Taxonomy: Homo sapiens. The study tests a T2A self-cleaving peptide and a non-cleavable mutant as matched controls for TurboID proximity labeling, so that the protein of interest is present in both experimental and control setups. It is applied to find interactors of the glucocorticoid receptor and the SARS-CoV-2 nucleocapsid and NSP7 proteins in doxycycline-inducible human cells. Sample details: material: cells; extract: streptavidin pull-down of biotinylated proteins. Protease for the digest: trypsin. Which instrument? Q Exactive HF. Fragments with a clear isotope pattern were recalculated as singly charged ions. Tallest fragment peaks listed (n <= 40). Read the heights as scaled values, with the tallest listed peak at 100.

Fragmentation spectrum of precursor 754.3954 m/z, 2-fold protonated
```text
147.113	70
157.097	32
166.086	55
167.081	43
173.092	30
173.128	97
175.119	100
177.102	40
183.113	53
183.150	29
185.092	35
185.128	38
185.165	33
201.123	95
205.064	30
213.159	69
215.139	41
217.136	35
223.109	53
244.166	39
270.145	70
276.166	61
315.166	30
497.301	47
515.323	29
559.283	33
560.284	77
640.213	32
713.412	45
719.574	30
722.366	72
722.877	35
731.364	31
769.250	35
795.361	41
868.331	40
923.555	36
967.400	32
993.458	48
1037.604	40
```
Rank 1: KLTATPTPLGGM(ox)TGF, 0.85
Elemental formula: C67H110N16O21S
Protein's organism: Homo sapiens
Marked peaks: 270.15 internal-ATP, 166.09 y1, 223.11 y2, 993.46 y10, 497.30 b5-H2O, 713.41 b7, 795.36 y8, 1037.60 b11, 923.56 b9, 515.32 b5